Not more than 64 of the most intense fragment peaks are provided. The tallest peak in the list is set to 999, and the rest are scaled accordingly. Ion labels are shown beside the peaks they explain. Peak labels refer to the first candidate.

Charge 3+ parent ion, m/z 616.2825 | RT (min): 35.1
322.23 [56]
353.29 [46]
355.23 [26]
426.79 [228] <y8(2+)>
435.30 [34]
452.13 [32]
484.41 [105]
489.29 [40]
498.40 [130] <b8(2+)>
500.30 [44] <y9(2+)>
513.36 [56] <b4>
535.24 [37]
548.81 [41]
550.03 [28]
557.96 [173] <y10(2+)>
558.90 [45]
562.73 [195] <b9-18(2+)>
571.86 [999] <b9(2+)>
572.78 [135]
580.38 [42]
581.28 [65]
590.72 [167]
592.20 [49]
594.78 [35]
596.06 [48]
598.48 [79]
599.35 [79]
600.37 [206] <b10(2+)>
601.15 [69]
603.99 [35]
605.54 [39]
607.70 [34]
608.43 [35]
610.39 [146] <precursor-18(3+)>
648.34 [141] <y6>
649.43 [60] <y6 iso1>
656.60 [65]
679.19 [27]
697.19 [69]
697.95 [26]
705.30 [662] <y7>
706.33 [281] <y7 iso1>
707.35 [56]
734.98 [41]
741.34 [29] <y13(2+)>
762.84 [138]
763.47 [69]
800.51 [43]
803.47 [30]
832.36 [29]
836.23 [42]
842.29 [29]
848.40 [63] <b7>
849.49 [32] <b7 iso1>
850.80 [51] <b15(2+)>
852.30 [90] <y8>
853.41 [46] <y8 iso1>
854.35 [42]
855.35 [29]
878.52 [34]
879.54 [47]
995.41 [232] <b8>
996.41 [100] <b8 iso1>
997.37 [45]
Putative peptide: DIHFYGDFFGN[Deamidated]GDITK
Certainty: 0.95
Modified residues: deamidation on N11
Formula: C86H115N19O27
Monoisotopic mass: 1845.8210 Da
Error: +2.5 ppm
Share of listed intensity explained: 64%
Bonds covered: 8 of 15
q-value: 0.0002
Precursor neutral mass: 1845.826 Da
Order not fixed by the main ion series: D1-H3, Y5-G6, N11-T15

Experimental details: Material from Eubacterium limosum was analysed. The sample: strain: ATCC 8486; genome: CP019962.1; material: cells; treatment: gamma-butyrobetaine as growth substrate; dose: 50 mM; medium: defined anaerobic low salt medium. The enzyme used for digestion was trypsin. Measured on Orbitrap Fusion. Expect fragment mass errors of up to 0.5 m/z.